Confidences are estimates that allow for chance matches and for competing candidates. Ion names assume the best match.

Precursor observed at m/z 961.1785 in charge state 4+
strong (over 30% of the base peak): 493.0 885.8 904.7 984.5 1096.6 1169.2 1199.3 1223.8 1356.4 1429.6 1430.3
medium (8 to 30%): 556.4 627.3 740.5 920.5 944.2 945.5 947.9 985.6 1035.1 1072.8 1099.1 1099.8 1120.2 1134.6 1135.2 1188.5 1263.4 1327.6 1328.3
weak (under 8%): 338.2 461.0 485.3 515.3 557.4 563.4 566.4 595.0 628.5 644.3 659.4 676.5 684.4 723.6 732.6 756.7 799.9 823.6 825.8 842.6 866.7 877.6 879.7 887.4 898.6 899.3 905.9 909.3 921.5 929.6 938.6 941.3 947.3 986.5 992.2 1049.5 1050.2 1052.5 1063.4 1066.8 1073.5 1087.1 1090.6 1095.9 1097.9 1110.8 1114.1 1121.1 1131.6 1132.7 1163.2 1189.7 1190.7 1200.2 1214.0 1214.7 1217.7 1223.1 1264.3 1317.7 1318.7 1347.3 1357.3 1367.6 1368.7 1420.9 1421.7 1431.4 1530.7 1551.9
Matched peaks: y2 +YR at 338.2, y3 +M(ox) at 485.3, y4 +A at 556.4, y5 +A at 627.3, y6 +I at 740.5, y7 +M(ox) at 887.4, y8 +P at 984.5, y8 2+ at 493.0, y9 +F at 1131.6, y10 +G at 1188.5, y11 +E at 1317.7, b10 at 1052.5, b13 +SLD at 1367.6, b14 +Y at 1530.7, b18 2+ at 992.2, b19 2+ +D at 1049.5, b21 2+ +VA at 1134.6, b22 2+ +E at 1199.3, b23 2+ +Q at 1263.4, b24 2+ +E at 1327.6, b24 3+ at 885.8, b25 2+ +G at 1356.4, b25 3+ at 904.7, b26 2+ +F at 1429.6, b28 3+ +PM(ox) at 1035.1, b29 3+ +I at 1072.8, b30 3+ +A at 1096.6, b31 3+ +A at 1120.2, b32 3+ +M(ox) at 1169.2, b20 2+ or y19-H2O 2+ at 1099.1, y4 13C at 557.4, y5 13C at 628.5, y8 13C at 985.6, y9 13C at 1132.7, y10 13C at 1189.7, y11 13C at 1318.7, b13 13C at 1368.7
Candidates, best first:
1. AAAAGEHEEWSLDYPHFADVAEQEGFPM(ox)IAAM(ox)YR (99%)
Chemical formula: C171H241N43O55S2 | Theoretical neutral mass: 3840.6825 Da | Cleavages seen: 17 of 33 | Measured neutral mass: 3840.685 Da | Stretches of unproven order: A1-W10, S11-D13, P15-A18, V20-A21, Y33-R34

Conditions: Origin (species): Bacteroides thetaiotaomicron. Bacteroides thetaiotaomicron strain 3731 was grown on seaweed-derived carrageenan or galactose as the sole carbon source, in triplicate. Soluble, secreted and membrane proteomes were enriched and analysed by LC-MS/MS to find proteins used in seaweed polysaccharide degradation. Recorded for this sample: strain: 3731. Protease used: trypsin. These are CID spectra acquired on LTQ Orbitrap Classic. Fragment masses are of low resolution, good to about 0.5 m/z.